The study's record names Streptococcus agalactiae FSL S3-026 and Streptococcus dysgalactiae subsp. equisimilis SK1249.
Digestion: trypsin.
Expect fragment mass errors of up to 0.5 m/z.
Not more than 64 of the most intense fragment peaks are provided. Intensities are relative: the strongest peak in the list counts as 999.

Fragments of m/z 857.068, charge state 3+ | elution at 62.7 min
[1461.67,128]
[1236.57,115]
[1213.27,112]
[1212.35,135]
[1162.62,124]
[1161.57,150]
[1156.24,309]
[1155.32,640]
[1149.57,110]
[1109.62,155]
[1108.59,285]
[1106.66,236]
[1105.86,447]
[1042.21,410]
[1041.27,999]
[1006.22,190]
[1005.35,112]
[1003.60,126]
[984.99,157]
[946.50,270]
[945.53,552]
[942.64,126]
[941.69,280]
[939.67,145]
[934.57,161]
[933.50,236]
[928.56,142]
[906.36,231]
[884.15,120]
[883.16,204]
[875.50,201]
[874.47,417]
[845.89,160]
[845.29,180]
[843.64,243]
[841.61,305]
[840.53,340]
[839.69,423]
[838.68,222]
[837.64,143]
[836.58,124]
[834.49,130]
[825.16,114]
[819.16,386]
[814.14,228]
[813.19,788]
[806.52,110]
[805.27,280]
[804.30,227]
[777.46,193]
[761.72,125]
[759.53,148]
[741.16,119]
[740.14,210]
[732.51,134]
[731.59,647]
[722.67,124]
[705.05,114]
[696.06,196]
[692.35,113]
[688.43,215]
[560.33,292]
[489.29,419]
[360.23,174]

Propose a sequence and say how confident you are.
ASYNQQLQDLNDAYADAQAEVNK (prob. 0.99)

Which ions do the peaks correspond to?
360.23 (y3), 489.29 (y4), 560.33 (y5), 688.43 (y6), 759.53 (y7), 874.47 (y8), 945.53 (y9), 1108.59 (y10), 705.05 (y13++), 761.72 (y14++), 819.16 (y15++), 883.16 (y16++), 939.67 (y17++), 1003.60 (y18++), 692.35 (b6), 933.50 (b8), 1161.57 (b10), 1461.67 (b13), 731.59 (b13++), 813.19 (b14++), 941.69 (b17++), 1005.35 (b18++), 1041.27 (b19++), 1105.86 (b20++), 1155.32 (b21++), 1212.35 (b22++), 839.69 (b15-H2O++), 777.46 (a7), 696.06 (b12++ or y13-H2O++), 875.50 (y8 13C), 934.57 (b8 13C), 946.50 (y9 13C), 1109.62 (y10 13C), 1162.62 (b10 13C)

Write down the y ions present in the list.
y3, y4, y5, y6, y7, y8, y9, y10, y13, y14, y15, y16, y17 and y18.